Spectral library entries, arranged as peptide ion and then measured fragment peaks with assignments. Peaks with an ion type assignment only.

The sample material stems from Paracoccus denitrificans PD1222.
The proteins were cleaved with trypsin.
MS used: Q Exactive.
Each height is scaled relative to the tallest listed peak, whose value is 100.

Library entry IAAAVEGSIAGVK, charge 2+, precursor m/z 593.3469
84.045 [5] = imm E-H2O
84.082 [8] = imm K-NH3
86.097 [100] = imm L/I
102.056 [5] = imm E
115.087 [6] = int AA-CO
129.102 [9] = y1-H2O
130.087 [4] = y1-NH3
143.082 [11] = int AA
143.118 [14] = int AV-CO
147.113 [11] = y1
157.134 [41] = a2
171.113 [9] = int AV
173.129 [3] = int SI-CO
185.129 [59] = b2
201.123 [5] = int SI
214.119 [13] = int AAA
229.118 [4] = int VE
242.151 [8] = int AAV
256.166 [30] = b3
285.192 [5] = y3-H2O
299.208 [7] = a4
300.155 [4] = int AVE
303.204 [8] = y3
313.187 [9] = int AAAV
327.203 [10] = b4
371.192 [3] = int AAVE
374.241 [9] = y4
631.378 [20] = y7
742.407 [4] = y8-H2O
760.421 [33] = y8
859.490 [21] = y9
930.522 [12] = y10
1001.565 [19] = y11
1072.608 [8] = y12
P(correct): 99%

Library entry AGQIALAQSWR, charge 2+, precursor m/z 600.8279
84.045 [18] = imm Q-NH3
86.097 [16] = imm L/I
101.072 [96] = a2
129.066 [31] = b2
157.134 [4] = int IA-CO
158.093 [4] = y1-NH3
175.119 [22] = y1
185.129 [11] = int IA
186.088 [19] = int GQ
200.103 [3] = int AQ
214.155 [8] = int QI-CO
229.130 [10] = a3
242.150 [3] = int QI
256.167 [4] = int ALA
257.125 [86] = b3
274.118 [3] = int SW
287.136 [2] = int AQS
298.213 [4] = int IAL
299.172 [5] = int GQI
313.187 [5] = int QIA
342.213 [8] = a4
344.172 [4] = y2-NH3
353.182 [3] = b4-NH3
361.198 [8] = y2
370.209 [11] = b4
413.251 [4] = a5
424.220 [5] = b5-NH3
431.205 [4] = y3-NH3
441.246 [9] = b5
448.231 [14] = y3
527.796 [4] = y9-H2O 2+
559.264 [2] = y4-NH3
576.289 [19] = y4
630.300 [3] = y5-NH3
647.326 [51] = y5
760.411 [56] = y6
814.422 [4] = y7-NH3
831.448 [100] = y7
944.532 [36] = y8
P(correct): 99%

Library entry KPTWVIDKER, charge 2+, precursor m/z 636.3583
175.120 [100] = y1
226.156 [71] = b2
523.784 [21] = y8 2+
627.846 [27] = prec-NH3 2+
628.349 [28] = prec-NH3 2+ 13C
660.362 [20] = y5
945.517 [34] = y7
1143.610 [30] = y9
P(correct): 99%

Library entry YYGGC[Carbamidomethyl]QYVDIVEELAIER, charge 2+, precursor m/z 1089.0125
175.119 [22] = y1
218.060 [3] = int GC[Carbamidomethyl]
275.081 [14] = int GGC[Carbamidomethyl]
289.097 [11] = int C[Carbamidomethyl]Q
299.139 [37] = a2
304.162 [21] = y2
327.135 [13] = b2
346.118 [4] = int GC[Carbamidomethyl]Q
384.156 [5] = b3
403.140 [5] = int GGC[Carbamidomethyl]Q
417.247 [18] = y3
452.160 [3] = int C[Carbamidomethyl]QY
488.283 [24] = y4
573.213 [4] = a5
601.213 [4] = b5
601.366 [16] = y5
712.234 [3] = b6-NH3
729.266 [14] = b6
730.407 [18] = y6
859.449 [38] = y7
864.335 [3] = a7
892.335 [8] = b7
958.520 [54] = y8
1071.608 [31] = y9
1106.432 [4] = b9
1186.633 [100] = y10
1285.700 [68] = y11
1448.767 [56] = y12
1559.784 [13] = y13-NH3
1576.810 [19] = y13
1736.851 [9] = y14
1850.904 [18] = y16
P(correct): 99%

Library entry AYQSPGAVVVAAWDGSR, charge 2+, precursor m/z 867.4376
136.076 [30] = imm Y
175.119 [39] = y1
207.113 [40] = a2
226.119 [14] = int PGA
228.134 [7] = int GAV
235.108 [45] = b2
319.173 [34] = y3
325.188 [7] = int PGAV
363.166 [27] = b3
424.256 [13] = int PGAVV
620.273 [7] = y5
691.319 [13] = y6
762.353 [43] = y7
861.419 [29] = y8
960.484 [50] = y9
1042.531 [9] = y10-NH3
1043.556 [11] = b11
1059.564 [31] = y10
1187.608 [12] = y12
1284.672 [100] = y13
1371.707 [35] = y14
P(correct): 99%